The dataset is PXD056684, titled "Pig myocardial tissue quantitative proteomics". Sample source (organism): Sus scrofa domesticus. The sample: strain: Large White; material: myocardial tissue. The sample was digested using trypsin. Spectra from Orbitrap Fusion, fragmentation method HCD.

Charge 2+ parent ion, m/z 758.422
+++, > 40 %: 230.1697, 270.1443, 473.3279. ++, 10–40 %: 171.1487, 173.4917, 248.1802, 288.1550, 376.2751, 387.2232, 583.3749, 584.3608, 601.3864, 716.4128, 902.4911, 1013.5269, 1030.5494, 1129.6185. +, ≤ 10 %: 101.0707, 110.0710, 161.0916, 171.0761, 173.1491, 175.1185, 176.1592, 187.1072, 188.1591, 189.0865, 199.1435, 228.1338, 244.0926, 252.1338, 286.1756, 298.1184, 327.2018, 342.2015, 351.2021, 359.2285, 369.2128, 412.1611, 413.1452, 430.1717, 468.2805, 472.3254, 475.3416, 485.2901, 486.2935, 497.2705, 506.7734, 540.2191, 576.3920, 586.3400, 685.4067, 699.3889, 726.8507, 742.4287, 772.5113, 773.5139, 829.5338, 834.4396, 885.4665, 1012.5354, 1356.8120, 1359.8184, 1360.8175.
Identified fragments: 101.0707: imm. Q, 161.0916: a2, 171.0761: b2-H2O, 171.1487: internal VV-CO, 187.1072: internal SV, 189.0865: b2, 199.1435: internal VV, 228.1338: internal VQ, 230.1697: tag ion, 244.0926: internal DQ, 270.1443: b3-H2O, 286.1756: internal SVV, 288.1550: b3, 327.2018: internal VVQ, 359.2285: a4, 369.2128: b4-H2O, 376.2751: y1, 387.2232: b4, 430.1717: internal QWD, 468.2805: b5-H2O, 473.3279: y2, 486.2935: b5, 506.7734: y6-H2O++, 583.3749: y3-H2O, 584.3608: y3-NH3, 601.3864: y3, 699.3889: y4-NH3, 716.4128: y4, 885.4665: y5-NH3, 902.4911: y5, 1012.5354: y6-H2O, 1013.5269: y6-NH3, 1030.5494: y6, 1129.6185: y7
Shortlist:
* TSVVVQWDQPK[+229.1629] [confident, 99%]
Molecular formula: C66[13C]4H111N16[15N]O20; Monoisotopic mass: 1514.8296 Da; Intensity explained: 82%; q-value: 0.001; Neutral mass: 1514.829 Da; Stretches of unproven order: T1-S2